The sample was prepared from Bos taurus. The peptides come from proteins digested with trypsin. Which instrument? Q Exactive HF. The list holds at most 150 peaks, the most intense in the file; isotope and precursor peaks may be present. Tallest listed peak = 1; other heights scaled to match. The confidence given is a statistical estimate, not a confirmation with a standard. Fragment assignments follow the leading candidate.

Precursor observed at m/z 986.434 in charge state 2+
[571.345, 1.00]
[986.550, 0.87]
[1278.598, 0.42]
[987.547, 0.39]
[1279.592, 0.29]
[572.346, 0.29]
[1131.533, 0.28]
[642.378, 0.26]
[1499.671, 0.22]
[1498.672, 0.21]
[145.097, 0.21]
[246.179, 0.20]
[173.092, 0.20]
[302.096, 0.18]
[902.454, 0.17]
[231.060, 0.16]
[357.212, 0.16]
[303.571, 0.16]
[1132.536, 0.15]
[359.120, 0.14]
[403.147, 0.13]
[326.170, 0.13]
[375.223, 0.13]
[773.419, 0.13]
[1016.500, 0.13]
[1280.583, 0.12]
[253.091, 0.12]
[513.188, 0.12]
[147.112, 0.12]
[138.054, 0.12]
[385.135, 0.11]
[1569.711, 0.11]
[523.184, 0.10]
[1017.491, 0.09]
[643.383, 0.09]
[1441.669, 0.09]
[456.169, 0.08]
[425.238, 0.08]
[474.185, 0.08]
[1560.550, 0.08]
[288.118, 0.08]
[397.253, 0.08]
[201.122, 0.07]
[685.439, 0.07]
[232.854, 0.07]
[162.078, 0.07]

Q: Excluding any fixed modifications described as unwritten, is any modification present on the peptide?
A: Yes. To report: deamidation on N3.

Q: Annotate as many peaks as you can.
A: 147.112 (y(1) +K), 246.179 (y(2) +V), 375.223 (y(3) +E), 571.345 (y(5) +PV), 642.378 (y(6) +A), 773.419 (y(7) +M), 902.454 (y(8) +E), 1016.500 (y(9) +N), 1131.533 (y(10) +D), 1278.598 (y(11) +F), 1441.669 (y(12) +Y), 1498.672 (y(13) +G), 1569.711 (y(14) +A), 173.092 (b(2) +TA), 288.118 (b(3) +N[Deamidated]), 403.147 (b(4) +D), 474.185 (b(5) +A), 357.212 (y(3)-H2O), 385.135 (b(4)-H2O), 456.169 (b(5)-H2O), 513.188 (b(6)-H2O), 145.097 (a(2)), 231.060 (N[Deamidated]D internal), 302.096 (AN[Deamidated]D internal), 326.170 (PVE internal), 359.120 (DNE internal), 425.238 (PVEV internal), 572.346 (y(5) isotope), 643.383 (y(6) isotope), 1132.536 (y(10) isotope), 1279.592 (y(11) isotope), 1499.671 (y(13) isotope)

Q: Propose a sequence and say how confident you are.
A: TAN[Deamidated]DAGYFDNEMAPVEVK, probability 99%